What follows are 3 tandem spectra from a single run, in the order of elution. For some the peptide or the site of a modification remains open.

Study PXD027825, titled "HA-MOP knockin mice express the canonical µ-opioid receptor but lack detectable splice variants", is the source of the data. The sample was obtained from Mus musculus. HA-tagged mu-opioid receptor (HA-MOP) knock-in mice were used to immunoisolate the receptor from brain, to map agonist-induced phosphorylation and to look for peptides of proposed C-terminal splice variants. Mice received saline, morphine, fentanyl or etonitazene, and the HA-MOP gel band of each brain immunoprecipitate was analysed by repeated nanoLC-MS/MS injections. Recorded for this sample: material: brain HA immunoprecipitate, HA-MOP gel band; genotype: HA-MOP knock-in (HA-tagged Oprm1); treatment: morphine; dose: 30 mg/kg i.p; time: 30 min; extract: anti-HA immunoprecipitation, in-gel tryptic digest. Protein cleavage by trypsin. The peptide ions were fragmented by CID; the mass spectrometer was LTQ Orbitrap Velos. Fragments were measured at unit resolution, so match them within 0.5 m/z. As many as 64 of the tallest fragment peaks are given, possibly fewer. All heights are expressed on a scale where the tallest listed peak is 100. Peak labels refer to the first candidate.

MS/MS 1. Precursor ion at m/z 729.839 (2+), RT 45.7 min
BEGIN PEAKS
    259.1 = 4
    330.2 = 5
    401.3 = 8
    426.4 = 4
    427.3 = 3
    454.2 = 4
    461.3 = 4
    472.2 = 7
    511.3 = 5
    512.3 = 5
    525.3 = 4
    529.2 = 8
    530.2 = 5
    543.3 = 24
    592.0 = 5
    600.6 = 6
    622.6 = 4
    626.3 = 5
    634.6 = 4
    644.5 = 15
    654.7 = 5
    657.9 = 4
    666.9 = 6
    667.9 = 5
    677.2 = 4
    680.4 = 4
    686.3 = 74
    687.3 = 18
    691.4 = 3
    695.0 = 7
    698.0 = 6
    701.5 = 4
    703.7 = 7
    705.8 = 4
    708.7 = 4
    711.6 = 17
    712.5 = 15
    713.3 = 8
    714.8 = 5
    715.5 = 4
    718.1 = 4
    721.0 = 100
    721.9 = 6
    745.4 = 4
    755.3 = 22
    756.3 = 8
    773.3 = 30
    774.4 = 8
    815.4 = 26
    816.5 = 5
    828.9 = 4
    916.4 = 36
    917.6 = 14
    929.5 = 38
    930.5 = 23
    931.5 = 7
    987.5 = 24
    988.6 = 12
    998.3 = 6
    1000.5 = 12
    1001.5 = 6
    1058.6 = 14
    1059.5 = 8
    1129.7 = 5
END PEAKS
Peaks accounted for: nothing assigned
Likeliest peptide: no reliable match

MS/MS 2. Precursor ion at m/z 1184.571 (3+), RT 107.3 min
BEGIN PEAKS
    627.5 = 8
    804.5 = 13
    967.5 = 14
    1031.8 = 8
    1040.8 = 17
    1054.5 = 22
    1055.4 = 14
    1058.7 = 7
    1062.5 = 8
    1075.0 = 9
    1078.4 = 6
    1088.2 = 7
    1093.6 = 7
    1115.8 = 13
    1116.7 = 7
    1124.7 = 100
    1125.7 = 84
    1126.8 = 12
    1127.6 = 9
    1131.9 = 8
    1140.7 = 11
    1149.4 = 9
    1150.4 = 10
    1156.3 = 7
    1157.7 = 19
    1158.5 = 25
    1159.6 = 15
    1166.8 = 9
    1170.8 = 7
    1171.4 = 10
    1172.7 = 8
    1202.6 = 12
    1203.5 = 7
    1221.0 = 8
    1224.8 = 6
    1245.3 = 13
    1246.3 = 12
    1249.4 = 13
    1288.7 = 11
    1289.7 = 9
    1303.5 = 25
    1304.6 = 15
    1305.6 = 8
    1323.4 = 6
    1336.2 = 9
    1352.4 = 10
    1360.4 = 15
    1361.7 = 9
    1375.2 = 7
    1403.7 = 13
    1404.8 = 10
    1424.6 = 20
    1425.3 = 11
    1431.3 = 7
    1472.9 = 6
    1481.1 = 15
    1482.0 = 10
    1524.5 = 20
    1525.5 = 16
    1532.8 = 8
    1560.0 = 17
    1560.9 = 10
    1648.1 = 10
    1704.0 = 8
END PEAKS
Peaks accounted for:
y7: 804.5
y8 +Y: 967.5
y9 +S: 1054.5
y11 +YA: 1288.7
y12 +D: 1403.7
y13 +E: 1532.8
y20^2: 1124.7
y24^2: 1360.4
y25^2 +E: 1424.6
y26^2 +L: 1481.1
y29^3 +LAS: 1078.4
b10: 1062.5
b20^2: 1075.0
b26^2: 1431.3
b11-NH3: 1158.5
y28^3 or y18^2: 1040.8
y23^2 or b12: 1303.5
y9 isotope: 1055.4
b11-NH3 isotope: 1159.6
y11 isotope: 1289.7
y12 isotope: 1404.8
Likeliest peptide: GDFLASLENDIKPAFGTN(deam)QEDYASYIM(ox)NGIIK - toss-up; GDFLASLEN(deam)DIKPAFGTNQEDYASYIM(ox)NGIIK - long shot; GDFLASLENDIKPAFGTNQ(deam)EDYASYIM(ox)NGIIK - long shot
The doubt is over which residue is modified.

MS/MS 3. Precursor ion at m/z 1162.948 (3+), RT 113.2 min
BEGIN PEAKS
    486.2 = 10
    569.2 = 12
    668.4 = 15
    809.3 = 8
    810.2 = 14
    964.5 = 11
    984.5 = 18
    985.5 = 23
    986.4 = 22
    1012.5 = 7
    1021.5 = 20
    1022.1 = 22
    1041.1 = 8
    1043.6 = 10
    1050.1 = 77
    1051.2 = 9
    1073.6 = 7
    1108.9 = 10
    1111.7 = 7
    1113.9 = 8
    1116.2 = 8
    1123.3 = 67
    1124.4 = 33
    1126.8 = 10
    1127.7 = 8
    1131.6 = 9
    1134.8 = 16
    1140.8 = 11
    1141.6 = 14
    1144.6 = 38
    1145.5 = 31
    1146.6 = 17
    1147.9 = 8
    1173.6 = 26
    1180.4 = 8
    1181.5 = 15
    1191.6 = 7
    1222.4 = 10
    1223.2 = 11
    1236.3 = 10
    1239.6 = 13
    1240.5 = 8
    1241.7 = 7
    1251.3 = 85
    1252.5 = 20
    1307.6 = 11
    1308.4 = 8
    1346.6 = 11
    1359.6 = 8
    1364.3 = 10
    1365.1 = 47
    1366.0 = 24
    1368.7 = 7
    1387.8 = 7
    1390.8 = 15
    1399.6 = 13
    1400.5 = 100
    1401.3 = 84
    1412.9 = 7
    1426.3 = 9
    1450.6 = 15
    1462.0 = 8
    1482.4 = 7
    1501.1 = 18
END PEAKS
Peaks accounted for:
y13: 1462.0
y18^2: 1021.5
y19^2 +G: 1050.1
y20^2 +F: 1123.3
y21^2 +V: 1173.6
y23^2 +GV: 1251.3
y24^2 +L: 1307.6
y25^2 +N: 1365.1
y26^2 +A: 1400.5
b9: 985.5
b11 +GV: 1141.6
b13 +VF: 1387.8
b26^2: 1390.8
b27^2 +A: 1426.3
y18-H2O^2: 1012.5
y19-H2O^2: 1041.1
Likeliest peptide: QNLMTVANLGVVFGPTLLRPQ(deam)EETVAAIM(ox)DIK via the M+1 peak - toss-up